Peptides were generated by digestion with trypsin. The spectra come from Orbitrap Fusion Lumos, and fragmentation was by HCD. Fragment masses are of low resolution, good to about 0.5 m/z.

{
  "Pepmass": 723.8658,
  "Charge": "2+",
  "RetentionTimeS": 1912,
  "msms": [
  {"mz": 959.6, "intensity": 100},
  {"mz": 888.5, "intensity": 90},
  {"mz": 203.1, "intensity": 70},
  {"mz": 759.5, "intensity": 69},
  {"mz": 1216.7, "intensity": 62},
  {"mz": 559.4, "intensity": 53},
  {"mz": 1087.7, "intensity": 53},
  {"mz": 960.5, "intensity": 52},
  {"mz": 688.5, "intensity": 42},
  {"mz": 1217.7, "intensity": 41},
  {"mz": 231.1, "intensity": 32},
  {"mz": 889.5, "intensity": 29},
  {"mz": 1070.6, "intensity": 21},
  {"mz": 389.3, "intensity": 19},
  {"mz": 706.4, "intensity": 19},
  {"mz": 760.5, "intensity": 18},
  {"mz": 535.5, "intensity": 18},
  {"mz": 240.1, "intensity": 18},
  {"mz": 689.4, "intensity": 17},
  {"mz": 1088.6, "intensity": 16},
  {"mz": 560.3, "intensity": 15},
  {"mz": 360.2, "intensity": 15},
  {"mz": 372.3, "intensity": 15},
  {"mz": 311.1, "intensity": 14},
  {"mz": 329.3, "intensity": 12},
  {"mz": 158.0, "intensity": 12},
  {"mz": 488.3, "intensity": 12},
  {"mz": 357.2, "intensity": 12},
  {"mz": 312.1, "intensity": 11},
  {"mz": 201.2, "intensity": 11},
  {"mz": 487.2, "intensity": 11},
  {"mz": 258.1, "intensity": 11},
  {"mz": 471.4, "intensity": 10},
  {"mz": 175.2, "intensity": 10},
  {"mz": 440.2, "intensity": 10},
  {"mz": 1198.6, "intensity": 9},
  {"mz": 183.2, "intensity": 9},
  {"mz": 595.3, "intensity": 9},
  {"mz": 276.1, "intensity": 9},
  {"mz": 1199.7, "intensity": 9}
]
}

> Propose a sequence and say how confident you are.
MVEQAEAEGILTR - 0.99

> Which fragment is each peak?
175.2 -> y1 | 203.1 -> a2 | 231.1 -> b2 | 276.1 -> y2 | 360.2 -> b3 | 372.3 -> y3-17 | 389.3 -> y3 | 471.4 -> y9-18^2+ or b4-17 | 488.3 -> b4 | 535.5 -> y10-18^2+ | 559.4 -> b5 or y5 | 688.5 -> y6 | 689.4 -> y6 isotope | 759.5 -> y7 | 760.5 -> y7 isotope | 888.5 -> y8 | 889.5 -> y8 isotope | 959.6 -> y9 | 960.5 -> y9 isotope | 1070.6 -> y10-17 | 1087.7 -> y10 | 1088.6 -> y10 isotope | 1198.6 -> y11-18 | 1216.7 -> y11 | 1217.7 -> y11 isotope

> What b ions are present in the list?
b2, b3 and b4.